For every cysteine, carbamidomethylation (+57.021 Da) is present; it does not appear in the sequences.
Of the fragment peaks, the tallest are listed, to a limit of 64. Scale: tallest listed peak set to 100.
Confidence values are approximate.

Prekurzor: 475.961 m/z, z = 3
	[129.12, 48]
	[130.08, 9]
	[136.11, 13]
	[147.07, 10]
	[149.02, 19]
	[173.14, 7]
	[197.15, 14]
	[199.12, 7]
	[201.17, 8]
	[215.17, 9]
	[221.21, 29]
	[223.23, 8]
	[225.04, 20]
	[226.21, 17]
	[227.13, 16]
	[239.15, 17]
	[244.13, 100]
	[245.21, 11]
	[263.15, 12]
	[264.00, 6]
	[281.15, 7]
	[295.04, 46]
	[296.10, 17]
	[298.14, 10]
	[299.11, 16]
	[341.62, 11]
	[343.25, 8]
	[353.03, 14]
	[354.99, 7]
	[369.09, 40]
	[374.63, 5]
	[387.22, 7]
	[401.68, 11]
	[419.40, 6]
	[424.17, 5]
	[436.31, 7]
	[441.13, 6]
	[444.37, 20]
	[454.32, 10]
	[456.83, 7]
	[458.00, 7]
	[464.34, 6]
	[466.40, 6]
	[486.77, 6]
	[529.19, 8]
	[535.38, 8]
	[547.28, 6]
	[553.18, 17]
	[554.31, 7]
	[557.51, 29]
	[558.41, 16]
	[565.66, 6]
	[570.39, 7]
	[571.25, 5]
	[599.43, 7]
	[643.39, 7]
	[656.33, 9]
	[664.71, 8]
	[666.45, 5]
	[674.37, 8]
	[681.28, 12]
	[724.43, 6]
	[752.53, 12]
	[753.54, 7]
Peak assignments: 147.07 (y1 +K) | 244.13 (y2 +P) | 343.25 (y3 +V) | 444.37 (y4 +T) | 557.51 (y5 +L) | 656.33 (y6 +V) | 129.12 (y1-H2O) | 454.32 (b4-H2O) | 752.53 (b7-H2O) | 215.17 (a2) | 753.54 (b7-H2O isotope)
Candidate sequences: {"ELKTVQAVLTVPK": "confident"}
Calculated mass: 1424.8603 Da | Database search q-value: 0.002 | Protein: Pigment epithelium-derived factor (SERPINF1, P36955) | Protein positions: 304-316 | Protein's organism: Homo sapiens | Precursor neutral mass: 1424.861 Da | Order not shown by the fragments: E1-A7

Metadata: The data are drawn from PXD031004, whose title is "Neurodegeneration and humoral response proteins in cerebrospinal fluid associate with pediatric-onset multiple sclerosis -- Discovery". The sample was obtained from Homo sapiens. Sample conditions: material: cerebrospinal fluid; time: first demyelinating attack. Protein digestion was performed with trypsin. For these measurements the instrument was Orbitrap Fusion. MS2 resolution: low (0.5 m/z tolerance).